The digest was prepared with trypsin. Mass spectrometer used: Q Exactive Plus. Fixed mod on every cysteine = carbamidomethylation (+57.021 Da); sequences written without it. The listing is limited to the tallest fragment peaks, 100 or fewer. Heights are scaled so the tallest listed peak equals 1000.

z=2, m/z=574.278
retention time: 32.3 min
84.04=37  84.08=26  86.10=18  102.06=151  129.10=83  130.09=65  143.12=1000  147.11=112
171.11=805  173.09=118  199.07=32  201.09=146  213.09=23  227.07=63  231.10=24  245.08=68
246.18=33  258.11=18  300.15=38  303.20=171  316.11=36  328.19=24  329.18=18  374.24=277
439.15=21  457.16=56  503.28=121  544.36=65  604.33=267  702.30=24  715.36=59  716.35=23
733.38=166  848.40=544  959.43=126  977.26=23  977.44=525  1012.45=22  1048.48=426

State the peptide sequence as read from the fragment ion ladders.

The neutral mass calculated from the precursor m/z 574.278 and charge 2+ is 1146.541 Da.

y series | from C-terminus | start H2O + H+ (19.018):
y1 147.11: +128.09 = K
y2 246.18: +99.07 = V
y3 303.20: +57.02 = G
y4 374.24: +71.04 = A
y5 503.28: +129.04 = E
y6 604.33: +101.05 = T
y7 733.38: +129.05 = E
y8 848.40: +115.02 = D
y9 977.44: +129.04 = E
y10 1048.48: +71.04 = A
Taking the last y ion from MH+ leaves 99.07 = V

Reading from the N-terminal end, the b series starts at a proton (1.007):
b2 171.11: +170.10 = a gap that may be A + V, or G + L/I (this step gives no order)
b3 300.15: +129.04 = E

The matched peptide reads VAEDETEAGVK and has a calculated mass of 1146.540 Da.

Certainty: secure
Identified fragments:
immonium E-H2O: 84.04
immonium K-NH3: 84.08
immonium E: 102.06
y1-H2O: 129.10
y1-NH3: 130.09
a2: 143.12
y1: 147.11
b2: 171.11
int. AE-CO: 173.09
int. AE: 201.09
int. ET-H2O: 213.09
int. ED-H2O: 227.07
int. ET: 231.10
int. ED: 245.08
y2: 246.18
int. EAG: 258.11
b3: 300.15
y3: 303.20
int. AED: 316.11
y4: 374.24
y5: 503.28
y6: 604.33
y7-H2O: 715.36
y7-NH3: 716.35
y7: 733.38
y8: 848.40
y9-H2O: 959.43
y9: 977.44
y10: 1048.48